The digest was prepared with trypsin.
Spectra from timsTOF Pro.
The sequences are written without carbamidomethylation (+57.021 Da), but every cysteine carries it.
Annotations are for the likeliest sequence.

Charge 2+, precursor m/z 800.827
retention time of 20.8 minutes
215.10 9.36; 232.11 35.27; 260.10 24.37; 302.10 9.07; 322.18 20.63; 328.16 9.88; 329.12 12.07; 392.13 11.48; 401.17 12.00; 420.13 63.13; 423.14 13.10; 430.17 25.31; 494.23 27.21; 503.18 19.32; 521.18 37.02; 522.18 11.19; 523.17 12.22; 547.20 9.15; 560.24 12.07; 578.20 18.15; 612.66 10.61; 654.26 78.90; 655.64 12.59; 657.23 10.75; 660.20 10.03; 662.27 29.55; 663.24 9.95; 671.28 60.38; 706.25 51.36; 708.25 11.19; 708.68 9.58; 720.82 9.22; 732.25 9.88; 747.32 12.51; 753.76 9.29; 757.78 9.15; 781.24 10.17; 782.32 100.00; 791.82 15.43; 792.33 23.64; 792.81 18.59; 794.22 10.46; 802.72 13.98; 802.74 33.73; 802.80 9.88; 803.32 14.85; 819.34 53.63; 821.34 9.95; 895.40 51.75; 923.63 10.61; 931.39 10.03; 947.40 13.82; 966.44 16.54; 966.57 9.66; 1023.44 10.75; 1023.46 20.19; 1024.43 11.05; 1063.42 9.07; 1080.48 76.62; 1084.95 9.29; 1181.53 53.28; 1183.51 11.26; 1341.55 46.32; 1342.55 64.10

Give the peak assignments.
| m/z | ion |
|---|---|
| 322.18 | y2 +FR |
| 494.23 | y4 +GD |
| 654.26 | y5 +C |
| 782.32 | y6 +Q |
| 895.40 | y7 +I |
| 966.44 | y8 +A |
| 1023.46 | y9 +G |
| 1080.48 | y10 +G |
| 1181.53 | y11 +T |
| 1341.55 | y12 +C |
| 671.28 | y12^2+ |
| 720.82 | y13^2+ +V |
| 260.10 | b2 +CV |
| 420.13 | b3 +C |
| 521.18 | b4 +T |
| 578.20 | b5 +G |
| 706.25 | b7 +GA |
| 819.34 | b8 +I |
| 947.40 | b9 +Q |
| 662.27 | y12-H2O^2+ |
| 232.11 | a2 |
| 791.82 | prec-H2O^2+ |
| 792.33 | prec-NH3^2+ |
| 1342.55 | y12 13C |

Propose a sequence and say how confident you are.
1. CVCTGGAIQCGDFR (0.99)